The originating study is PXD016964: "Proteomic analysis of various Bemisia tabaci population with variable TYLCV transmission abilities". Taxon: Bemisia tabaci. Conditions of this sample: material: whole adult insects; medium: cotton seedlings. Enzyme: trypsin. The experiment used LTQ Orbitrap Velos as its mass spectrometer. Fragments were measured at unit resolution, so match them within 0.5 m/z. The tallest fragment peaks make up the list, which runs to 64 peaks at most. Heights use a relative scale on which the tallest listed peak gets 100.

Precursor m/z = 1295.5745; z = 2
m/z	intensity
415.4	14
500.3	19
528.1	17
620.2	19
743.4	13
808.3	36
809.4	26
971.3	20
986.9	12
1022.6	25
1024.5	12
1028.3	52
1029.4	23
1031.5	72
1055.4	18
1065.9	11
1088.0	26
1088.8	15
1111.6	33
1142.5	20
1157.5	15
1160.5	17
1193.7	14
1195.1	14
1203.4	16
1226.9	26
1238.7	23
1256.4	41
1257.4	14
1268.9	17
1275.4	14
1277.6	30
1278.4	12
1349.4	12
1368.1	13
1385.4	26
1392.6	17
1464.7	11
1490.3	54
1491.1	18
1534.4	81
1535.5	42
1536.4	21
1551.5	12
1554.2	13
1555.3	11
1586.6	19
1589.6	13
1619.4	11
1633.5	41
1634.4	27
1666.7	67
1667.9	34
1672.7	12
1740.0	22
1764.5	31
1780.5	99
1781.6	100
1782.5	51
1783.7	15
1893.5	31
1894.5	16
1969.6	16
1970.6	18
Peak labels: {"620.2": "y6", "808.3": "y8 +GM", "971.3": "y9 +Y", "1028.3": "y10 +G", "1256.4": "y12 +NN", "1385.4": "y13 +E", "1534.4": "y14 +C(mmts)", "1633.5": "y15 +V", "1780.5": "y16 +F", "1893.5": "y17 +I", "1031.5": "y19(2+) +PA", "1088.0": "y20(2+) +I", "528.1": "b4", "1055.4": "b9", "1969.6": "b17", "1029.4": "y10 iso1", "1257.4": "y12 iso1", "1535.5": "y14 iso1", "1634.4": "y15 iso1", "1894.5": "y17 iso1", "1970.6": "b17 iso1"}
Leading candidate: LWDIPAIFVC(mmts)ENNGYGMGTSAER with an M+1 precursor
Match probability: 80%
Next best: LWDIPAIFVC(mmts)EN(deam)NGYGMGTSAER (prob. 5%)
Source protein: Pyruvate dehydrogenase E1 component subunit alpha (BEMITA_LOCUS9060, A0A7S5LJX1)
Position in protein: 212-234